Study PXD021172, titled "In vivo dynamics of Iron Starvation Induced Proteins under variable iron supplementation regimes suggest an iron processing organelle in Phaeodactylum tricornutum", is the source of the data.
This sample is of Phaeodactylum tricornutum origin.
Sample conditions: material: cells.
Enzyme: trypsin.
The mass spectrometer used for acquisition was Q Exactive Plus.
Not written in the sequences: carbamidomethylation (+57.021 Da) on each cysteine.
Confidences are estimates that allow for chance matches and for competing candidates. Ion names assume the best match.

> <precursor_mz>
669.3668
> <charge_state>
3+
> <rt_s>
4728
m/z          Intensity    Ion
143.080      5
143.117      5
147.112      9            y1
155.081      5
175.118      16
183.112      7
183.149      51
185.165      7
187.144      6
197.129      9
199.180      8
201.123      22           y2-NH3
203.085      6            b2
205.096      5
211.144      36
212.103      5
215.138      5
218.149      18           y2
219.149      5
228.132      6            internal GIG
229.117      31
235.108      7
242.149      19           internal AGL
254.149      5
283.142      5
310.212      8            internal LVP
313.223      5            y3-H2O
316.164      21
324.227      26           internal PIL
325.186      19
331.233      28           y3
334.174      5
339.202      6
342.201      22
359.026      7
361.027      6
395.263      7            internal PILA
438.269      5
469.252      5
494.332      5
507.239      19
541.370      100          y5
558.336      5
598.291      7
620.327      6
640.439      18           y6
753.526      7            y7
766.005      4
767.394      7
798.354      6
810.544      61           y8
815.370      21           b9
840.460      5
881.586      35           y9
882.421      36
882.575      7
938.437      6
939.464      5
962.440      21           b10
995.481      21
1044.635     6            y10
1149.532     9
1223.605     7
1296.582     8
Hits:
#1 MAAQEGIGGFYAGLVPILAK (firm)
Modifications: none; Calculated mass: 2005.0707 Da; Share of listed intensity explained: 47%; Cleavages seen: 11 of 19; Organism: Phaeodactylum tricornutum; Neutral mass: 2005.079 Da; Residues the ladder does not order: M1-A2, A3-G9, P16-I17